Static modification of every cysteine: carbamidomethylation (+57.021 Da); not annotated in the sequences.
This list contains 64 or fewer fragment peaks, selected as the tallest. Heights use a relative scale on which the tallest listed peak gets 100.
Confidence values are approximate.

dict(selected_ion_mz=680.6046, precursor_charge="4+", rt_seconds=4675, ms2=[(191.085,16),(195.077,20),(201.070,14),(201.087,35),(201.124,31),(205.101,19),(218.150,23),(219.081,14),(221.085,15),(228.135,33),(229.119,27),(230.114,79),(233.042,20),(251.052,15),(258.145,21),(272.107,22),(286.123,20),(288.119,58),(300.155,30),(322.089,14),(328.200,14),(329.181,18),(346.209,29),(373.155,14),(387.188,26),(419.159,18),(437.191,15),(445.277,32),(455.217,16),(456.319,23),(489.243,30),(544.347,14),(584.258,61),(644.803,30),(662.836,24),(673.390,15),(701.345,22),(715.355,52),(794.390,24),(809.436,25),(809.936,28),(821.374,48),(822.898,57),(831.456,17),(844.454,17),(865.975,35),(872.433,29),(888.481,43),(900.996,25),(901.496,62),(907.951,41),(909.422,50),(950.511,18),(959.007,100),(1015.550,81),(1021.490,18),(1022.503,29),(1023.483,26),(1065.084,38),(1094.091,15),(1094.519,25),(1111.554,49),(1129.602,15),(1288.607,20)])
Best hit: ATMSAEVLDALTKRTQDGGTEVVQAK
Confidence: 99%
Also possible: none
PTMs: none
Formula: C113H195N33O42S
Calculated monoisotopic mass: 2718.3858 Da
Precursor error: +1.3 ppm
Intensity explained: 43%
Bonds covered: 14 of 25
Observed mass: 2718.389 Da
Residues the ladder does not order: A1-A5, T12-D17, G19-T20, A25-K26
Assigned peaks: 201.124 = y2-NH3, 218.150 = y2, 286.123 = b3-H2O, 288.119 = internal-SAE, 300.155 = internal-AEV, 328.200 = y3-H2O, 329.181 = y3-NH3, 346.209 = y3, 373.155 = b4-H2O, 387.188 = internal-SAEV, 419.159 = internal-MSAE, 445.277 = y4, 544.347 = y5, 673.390 = y6, 809.436 = y15(2+), 809.936 = y15(2+) 13C, 831.456 = y8, 865.975 = y16(2+), 888.481 = y9, 901.496 = y17(2+), 907.951 = b17-NH3(2+), 959.007 = y18(2+), 1015.550 = y19(2+), 1065.084 = y20(2+), 1129.602 = y21(2+)

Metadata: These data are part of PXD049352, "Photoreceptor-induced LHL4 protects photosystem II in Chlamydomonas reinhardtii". The sample material stems from Chlamydomonas reinhardtii. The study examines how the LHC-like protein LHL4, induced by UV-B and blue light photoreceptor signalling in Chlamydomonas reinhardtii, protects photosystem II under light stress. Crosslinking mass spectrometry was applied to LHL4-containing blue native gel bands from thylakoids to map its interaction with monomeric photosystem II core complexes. Enzyme used for proteolysis: trypsin. The experiment used Orbitrap Exploris 480 as its mass spectrometer.